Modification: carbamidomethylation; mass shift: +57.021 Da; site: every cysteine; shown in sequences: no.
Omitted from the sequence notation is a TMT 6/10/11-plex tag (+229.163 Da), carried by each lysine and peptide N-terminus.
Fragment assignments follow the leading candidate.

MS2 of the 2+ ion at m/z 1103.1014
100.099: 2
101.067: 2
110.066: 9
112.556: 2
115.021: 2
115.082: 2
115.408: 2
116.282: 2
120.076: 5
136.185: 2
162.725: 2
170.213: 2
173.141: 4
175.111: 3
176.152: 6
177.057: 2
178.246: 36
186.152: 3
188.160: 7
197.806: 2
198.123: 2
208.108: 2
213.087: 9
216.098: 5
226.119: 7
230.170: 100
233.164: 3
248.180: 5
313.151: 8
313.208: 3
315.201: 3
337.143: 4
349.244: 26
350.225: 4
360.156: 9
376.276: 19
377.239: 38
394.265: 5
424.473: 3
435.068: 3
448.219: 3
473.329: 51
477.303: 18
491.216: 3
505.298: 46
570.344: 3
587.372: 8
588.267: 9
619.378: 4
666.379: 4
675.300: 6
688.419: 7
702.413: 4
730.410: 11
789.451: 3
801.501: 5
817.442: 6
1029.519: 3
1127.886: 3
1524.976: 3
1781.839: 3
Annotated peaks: internal QP-28 (198.12), internal PD (213.09), internal QS (216.10), internal QP (226.12), tag ion (230.17), internal PQS (313.15), a1 (349.24), internal PDF (360.16), y1 (376.28), b1 (377.24), y2 (473.33), a2 (477.30), internal DFLD (491.22), b2 (505.30), y3-17 (570.34), y3 (587.37), internal PDFLD (588.27), y4 (688.42), a4 (702.41), b4 (730.41), a5 (789.45), y5 (801.50), b5 (817.44), b7 (1029.52)
Leading candidate: FQPQSPDFLDITNPK
Posterior probability: 99%
Competing matches: nothing close
Modifications: only the fixed ones
Chemical formula: C96[13C]8H159N21[15N]2O29
Mass error: -0.0 ppm
Matched intensity: 72%
Cleavages seen: 10 of 14
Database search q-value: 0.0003
Protein: Ubiquitin recognition factor in ER-associated degradation protein 1 (UFD1, Q92890)
Species: Homo sapiens

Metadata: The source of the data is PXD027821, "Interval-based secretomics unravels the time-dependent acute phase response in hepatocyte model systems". Source species: Homo sapiens. Sample details: material: secretome (cell culture supernatant). Proteins were proteolysed with trypsin. MS/MS acquired on Q Exactive.